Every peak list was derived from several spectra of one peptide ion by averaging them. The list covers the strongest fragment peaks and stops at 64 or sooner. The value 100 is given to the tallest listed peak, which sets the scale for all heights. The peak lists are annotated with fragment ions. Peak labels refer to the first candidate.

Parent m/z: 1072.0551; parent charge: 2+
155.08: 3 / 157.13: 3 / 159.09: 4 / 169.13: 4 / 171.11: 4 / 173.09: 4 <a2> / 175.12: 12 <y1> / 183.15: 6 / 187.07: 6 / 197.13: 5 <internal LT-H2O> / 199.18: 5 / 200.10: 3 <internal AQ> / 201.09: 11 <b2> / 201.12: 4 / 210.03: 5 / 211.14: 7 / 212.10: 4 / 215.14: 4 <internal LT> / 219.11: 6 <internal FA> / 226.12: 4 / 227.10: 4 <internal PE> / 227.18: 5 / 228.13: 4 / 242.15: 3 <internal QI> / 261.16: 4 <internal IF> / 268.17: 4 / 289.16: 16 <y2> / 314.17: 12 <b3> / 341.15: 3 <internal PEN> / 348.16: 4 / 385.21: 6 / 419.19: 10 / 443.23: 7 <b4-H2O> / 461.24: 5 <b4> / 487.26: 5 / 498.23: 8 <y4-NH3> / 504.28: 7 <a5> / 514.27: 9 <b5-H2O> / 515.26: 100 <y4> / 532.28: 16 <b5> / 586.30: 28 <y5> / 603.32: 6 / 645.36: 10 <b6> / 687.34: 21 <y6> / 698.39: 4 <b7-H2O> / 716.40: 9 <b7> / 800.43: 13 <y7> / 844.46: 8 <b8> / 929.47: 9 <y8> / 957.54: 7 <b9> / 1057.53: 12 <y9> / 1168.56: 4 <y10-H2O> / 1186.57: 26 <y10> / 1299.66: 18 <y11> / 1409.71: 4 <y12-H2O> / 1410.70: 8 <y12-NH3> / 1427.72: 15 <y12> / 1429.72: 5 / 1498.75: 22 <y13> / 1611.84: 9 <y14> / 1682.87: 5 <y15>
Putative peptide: EAIFALAQIEQELTAPENR 99%
Formula: C94H151N25O32
Intensity explained: 81%
Backbone bonds with an ion: 16 of 18
Residues whose order the peaks leave open: E1-A2, P16-E17

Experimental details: Source species: Escherichia coli. Fragmented by HCD.